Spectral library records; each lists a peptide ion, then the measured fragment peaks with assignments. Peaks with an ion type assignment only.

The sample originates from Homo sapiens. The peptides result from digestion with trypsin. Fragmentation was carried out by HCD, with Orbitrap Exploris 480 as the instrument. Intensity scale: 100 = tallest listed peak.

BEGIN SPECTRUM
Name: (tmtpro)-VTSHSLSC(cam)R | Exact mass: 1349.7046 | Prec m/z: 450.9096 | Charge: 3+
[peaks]
#1 110.071 100 imm. H
#2 112.087 17 imm. R-NH3
#3 157.108 3 y1-H2O
#4 158.092 26 y1-NH3
#5 175.119 80 y1
#6 305.215 43 tag ion
#7 318.122 3 y2-NH3
#8 371.177 4 y6-H2O²⁺
#9 376.288 8 a1
#10 404.283 13 b1
#11 405.155 3 y3-NH3
#12 422.181 4 y3
#13 505.331 6 b2
#14 535.265 6 y4
#15 564.368 4 a3
#16 574.353 5 b3-H2O
#17 592.362 12 b3
#18 622.298 21 y5
END SPECTRUM
Chance of being right: 0.99

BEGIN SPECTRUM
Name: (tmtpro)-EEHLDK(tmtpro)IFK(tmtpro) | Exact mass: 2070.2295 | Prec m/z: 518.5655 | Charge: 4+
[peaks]
#1 110.071 100 imm. H
#2 120.081 11 imm. F
#3 305.215 35 tag ion
#4 350.683 30 b3²⁺
#5 406.262 7 a1
#6 407.225 3 b4²⁺
#7 434.257 22 b1
#8 451.320 44 y1
#9 454.263 6 b6³⁺
#10 464.739 25 b5²⁺
#11 535.305 11 a2
#12 563.300 64 b2
#13 572.392 6 y4²⁺
#14 598.389 30 y2
#15 629.904 9 y5²⁺
#16 661.421 9 LDK(tmtpro) internal
#17 672.365 7 a3
#18 686.448 4 y6²⁺
#19 700.359 15 b3
#20 711.473 10 y3
#21 928.469 5 b5
END SPECTRUM
Chance of being right: 0.99